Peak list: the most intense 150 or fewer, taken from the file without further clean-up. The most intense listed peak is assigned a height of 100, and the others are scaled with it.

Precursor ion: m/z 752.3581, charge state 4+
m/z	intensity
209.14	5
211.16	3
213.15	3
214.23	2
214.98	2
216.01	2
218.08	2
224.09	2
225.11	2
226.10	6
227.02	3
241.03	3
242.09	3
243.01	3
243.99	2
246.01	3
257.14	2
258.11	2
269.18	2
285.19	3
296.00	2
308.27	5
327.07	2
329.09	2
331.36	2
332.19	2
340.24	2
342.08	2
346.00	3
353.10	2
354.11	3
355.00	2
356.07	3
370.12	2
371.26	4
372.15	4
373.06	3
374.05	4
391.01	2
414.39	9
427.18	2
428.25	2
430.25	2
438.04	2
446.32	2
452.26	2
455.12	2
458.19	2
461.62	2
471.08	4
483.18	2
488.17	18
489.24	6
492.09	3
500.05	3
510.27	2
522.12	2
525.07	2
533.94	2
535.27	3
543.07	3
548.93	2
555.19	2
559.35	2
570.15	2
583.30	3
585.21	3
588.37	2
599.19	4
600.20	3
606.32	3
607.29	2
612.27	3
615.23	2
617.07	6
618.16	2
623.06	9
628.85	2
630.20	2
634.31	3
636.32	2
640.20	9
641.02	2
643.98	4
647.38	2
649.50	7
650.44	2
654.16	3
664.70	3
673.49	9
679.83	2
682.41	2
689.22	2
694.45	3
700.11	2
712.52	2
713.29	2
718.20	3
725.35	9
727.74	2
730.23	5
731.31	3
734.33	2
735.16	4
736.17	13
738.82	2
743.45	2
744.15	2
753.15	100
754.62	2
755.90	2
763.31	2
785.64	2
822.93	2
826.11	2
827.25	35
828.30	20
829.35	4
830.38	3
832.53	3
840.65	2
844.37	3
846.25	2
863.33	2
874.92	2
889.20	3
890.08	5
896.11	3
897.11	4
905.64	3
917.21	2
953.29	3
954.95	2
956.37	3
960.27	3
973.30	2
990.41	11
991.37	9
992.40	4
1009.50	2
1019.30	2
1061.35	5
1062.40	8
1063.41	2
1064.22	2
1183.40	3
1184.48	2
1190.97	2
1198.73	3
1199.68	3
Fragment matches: 391.01 = y3, 488.17 = y4, 617.07 = y5, 827.25 = y7, 990.41 = y8, 1061.35 = y9, 960.27 = y24(3+), 500.05 = b4, 844.37 = b7, 374.05 = y3-NH3, 471.08 = y4-NH3, 599.19 = y5-H2O, 224.09 = b2-H2O, 353.10 = b3-H2O, 354.11 = b3-NH3, 489.24 = y4+i, 618.16 = y5+i, 828.30 = y7+i, 991.37 = y8+i
Assignment: KLEEETNKEEGC[Carbamidomethyl]ITFHAYPLEPSER
How sure: high
Calculated mass: 3005.4077 Da; Precursor error: -1.5 ppm; Bond coverage: 9 of 24; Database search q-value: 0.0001; From protein: Uncharacterized protein YjcS (yjcS, O31641)

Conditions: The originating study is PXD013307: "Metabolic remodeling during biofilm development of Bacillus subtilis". The sample is from Bacillus subtilis subsp. subtilis NCIB 3610 = ATCC 6051 = DSM 10. Recorded for this sample: strain: NCIB 3610; material: pellicle biofilm cells; time: 28 h. For digestion, trypsin was used. The peptide ions were fragmented by HCD. Low-resolution MS/MS; allow 0.5 m/z on fragment masses.